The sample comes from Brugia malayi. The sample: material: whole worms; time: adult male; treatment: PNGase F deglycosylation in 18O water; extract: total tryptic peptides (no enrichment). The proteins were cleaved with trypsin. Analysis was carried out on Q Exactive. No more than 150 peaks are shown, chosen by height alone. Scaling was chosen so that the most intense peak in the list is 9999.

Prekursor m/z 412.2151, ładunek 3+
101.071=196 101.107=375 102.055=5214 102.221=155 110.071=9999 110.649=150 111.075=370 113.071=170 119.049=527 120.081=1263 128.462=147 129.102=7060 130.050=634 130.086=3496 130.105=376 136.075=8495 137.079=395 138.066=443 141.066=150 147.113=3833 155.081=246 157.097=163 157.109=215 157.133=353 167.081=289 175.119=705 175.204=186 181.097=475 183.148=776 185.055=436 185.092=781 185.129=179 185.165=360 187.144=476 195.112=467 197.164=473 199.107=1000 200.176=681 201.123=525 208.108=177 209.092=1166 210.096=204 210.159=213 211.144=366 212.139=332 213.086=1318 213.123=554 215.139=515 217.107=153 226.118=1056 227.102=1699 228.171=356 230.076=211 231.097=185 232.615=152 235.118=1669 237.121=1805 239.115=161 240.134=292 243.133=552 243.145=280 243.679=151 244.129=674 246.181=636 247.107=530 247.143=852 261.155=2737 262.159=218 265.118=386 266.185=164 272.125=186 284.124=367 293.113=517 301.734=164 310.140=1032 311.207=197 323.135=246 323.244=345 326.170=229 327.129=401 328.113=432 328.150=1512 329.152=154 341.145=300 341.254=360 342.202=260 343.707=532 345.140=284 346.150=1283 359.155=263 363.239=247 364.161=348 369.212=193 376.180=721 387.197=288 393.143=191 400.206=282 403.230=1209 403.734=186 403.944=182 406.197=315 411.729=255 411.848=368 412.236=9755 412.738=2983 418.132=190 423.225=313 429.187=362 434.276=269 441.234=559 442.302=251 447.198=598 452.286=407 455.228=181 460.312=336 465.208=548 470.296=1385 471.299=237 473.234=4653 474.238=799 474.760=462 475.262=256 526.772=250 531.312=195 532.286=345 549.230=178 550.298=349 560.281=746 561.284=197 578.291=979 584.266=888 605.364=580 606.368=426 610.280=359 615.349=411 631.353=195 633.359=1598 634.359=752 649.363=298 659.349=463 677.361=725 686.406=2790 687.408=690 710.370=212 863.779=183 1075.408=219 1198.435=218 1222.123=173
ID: KVLEYEPDNK
Confidence in the match: high
PTMs: none | Precursor mass error: -0.5 ppm | Explained intensity: 42% | Cleavages seen: 8 of 9 | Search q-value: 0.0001 | Order taken from the database: K1-V2
Matched peaks: 101.11 [a1]; 102.06 [immonium E]; 129.10 [y1-H2O]; 130.09 [y1-NH3]; 130.11 [y1-H2O isotope]; 136.08 [immonium Y]; 137.08 [immonium Y isotope]; 147.11 [y1]; 200.18 [a2]; 210.16 [b2-H2O]; 211.14 [b2-NH3]; 228.17 [b2]; 237.12 [y4^2]; 243.15 [y2-H2O]; 244.13 [y2-NH3]; 261.16 [y2]; 262.16 [y2 isotope]; 323.24 [b3-H2O]; 327.13 [internal PDN]; 341.25 [b3]; 342.20 [internal VLE]; 359.16 [y3-NH3]; 376.18 [y3]; 406.20 [internal LEY]; 442.30 [a4]; 452.29 [b4-H2O]; 455.23 [y4-H2O]; 470.30 [b4]; 471.30 [b4 isotope]; 473.23 [y4]; 474.24 [y4 isotope]; 584.27 [y5-H2O]; 605.36 [a5]; 606.37 [a5 isotope]; 615.35 [b5-H2O]; 633.36 [b5]; 634.36 [b5 isotope]